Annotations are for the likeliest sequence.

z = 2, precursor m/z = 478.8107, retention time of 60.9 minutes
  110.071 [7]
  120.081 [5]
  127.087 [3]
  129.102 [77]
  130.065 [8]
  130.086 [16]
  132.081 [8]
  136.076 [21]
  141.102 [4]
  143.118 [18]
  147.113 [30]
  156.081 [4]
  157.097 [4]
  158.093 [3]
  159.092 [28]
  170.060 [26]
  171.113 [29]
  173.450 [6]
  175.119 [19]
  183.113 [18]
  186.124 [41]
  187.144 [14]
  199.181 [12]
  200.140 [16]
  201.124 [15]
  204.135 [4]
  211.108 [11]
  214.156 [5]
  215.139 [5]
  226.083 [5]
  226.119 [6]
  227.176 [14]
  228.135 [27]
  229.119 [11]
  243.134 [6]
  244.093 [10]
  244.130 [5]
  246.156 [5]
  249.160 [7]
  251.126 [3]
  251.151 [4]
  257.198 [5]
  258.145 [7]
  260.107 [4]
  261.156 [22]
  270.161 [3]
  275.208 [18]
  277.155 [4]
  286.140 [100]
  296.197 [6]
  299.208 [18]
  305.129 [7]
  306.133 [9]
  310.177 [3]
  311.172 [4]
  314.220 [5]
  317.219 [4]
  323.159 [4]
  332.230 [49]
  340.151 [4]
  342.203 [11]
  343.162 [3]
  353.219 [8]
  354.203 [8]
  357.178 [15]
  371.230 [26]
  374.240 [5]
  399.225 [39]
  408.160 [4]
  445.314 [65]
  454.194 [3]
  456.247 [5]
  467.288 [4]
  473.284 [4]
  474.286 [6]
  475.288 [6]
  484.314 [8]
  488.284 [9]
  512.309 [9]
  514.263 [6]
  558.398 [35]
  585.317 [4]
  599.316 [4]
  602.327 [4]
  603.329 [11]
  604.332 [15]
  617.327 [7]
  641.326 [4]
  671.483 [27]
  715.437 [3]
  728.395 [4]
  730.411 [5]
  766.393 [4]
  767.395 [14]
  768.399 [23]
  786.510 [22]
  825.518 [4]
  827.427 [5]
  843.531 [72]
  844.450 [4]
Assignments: [(129.102, "y(1)-H2O"), (130.086, "y(1)-NH3"), (143.118, "a(2)"), (147.113, "y(1)"), (171.113, "b(2)"), (257.198, "y(2)-H2O"), (258.145, "a(3)"), (275.208, "y(2)"), (286.140, "b(3)"), (299.208, "int(LGK)"), (314.220, "y(3)-H2O"), (332.230, "y(3)"), (342.203, "int(DLI)"), (371.230, "a(4)"), (399.225, "b(4)"), (445.314, "y(4)"), (484.314, "a(5)"), (512.309, "b(5)"), (558.398, "y(5)"), (671.483, "y(6)"), (786.510, "y(7)"), (825.518, "y(8)-H2O"), (843.531, "y(8)")]
Candidates:
#1 LGDLILGKK	99%
PTMs: none | Molecular formula: C44H81N11O12 | Monoisotopic mass: 955.6066 Da | Error: +0.2 ppm | Backbone bonds with an ion: 8 of 8 | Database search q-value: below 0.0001 | From protein: Nitroreductase family protein (HMPREF0397_0979, D5RCP4) | Residues: 184-192
Further peaks fit a co-eluting peptide: LNLENINK, 2+, precursor 479.27. Ions: b(2) 228.135, y(2) 261.156, y(3) 374.240, y(4) 488.284, y(5) 617.327, y(6) 730.411, y(7) 844.450

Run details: Sample species: Fusobacterium nucleatum subsp. nucleatum ATCC 23726. Experimental condition: strain: ATCC 23726; material: cells; genome: NZ_CP028109.1. The enzyme used for digestion was trypsin. Instrument: Orbitrap Fusion (fragmentation by HCD).